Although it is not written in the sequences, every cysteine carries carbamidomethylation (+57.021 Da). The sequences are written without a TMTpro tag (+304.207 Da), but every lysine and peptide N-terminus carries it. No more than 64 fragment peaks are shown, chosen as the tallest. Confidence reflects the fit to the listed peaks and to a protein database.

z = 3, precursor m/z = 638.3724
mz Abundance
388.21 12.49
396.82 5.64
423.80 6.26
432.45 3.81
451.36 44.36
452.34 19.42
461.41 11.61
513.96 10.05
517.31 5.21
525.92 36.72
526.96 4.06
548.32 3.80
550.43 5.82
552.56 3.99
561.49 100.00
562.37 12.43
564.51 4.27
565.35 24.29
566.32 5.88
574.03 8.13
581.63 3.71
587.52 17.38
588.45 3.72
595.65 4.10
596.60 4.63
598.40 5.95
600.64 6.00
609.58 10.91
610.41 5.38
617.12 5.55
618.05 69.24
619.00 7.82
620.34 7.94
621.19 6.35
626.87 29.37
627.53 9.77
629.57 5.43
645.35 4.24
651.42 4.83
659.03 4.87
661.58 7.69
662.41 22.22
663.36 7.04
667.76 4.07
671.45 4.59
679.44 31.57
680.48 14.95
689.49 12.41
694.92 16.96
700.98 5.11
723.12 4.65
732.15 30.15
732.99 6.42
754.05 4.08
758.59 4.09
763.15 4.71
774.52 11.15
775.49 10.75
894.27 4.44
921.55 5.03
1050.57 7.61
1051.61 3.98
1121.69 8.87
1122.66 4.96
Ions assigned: y1 +K (451.36), y2 +N (565.35), y3 +N (679.44), y4^2 +L (396.82), y5^2 +A (432.45), y8^2 +LFE (626.87), b4 (774.52), b5 +F (921.55), b5^2 (461.41), b6 +E (1050.57), b6^2 (525.92), b7 +A (1121.69), b7^2 (561.49), b8^2 +L (618.05), b10^2 +NN (732.15), y3-NH3 (662.41), y2 isotope (566.32), y3-NH3 isotope (663.36), y3 isotope (680.48), b6 isotope (1051.61)
Plausible peptides:
  LENLFEALNNK	almost certain
Modifications: only the fixed ones
Calculated mass: 1912.0915 Da
Matched intensity: 60%
Bond coverage: 8 of 10
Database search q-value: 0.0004
Protein match: Caspase-14 (CASP14, P31944)
Taxon: Homo sapiens
Observed mass: 1912.095 Da

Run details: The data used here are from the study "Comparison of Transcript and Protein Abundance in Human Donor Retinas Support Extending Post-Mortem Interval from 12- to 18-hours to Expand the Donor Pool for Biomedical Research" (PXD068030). Origin (species): Homo sapiens. Sample details: material: retina (macular punch inferior to fovea); mixed in multiplex: post-mortem interval 12 h and 18 h, 7 donors; fraction: high pH fraction 34% acetonitrile. Protein cleavage by trypsin. Fragmentation: CID; instrument: Orbitrap Eclipse. Low-resolution MS/MS; allow 0.5 m/z on fragment masses.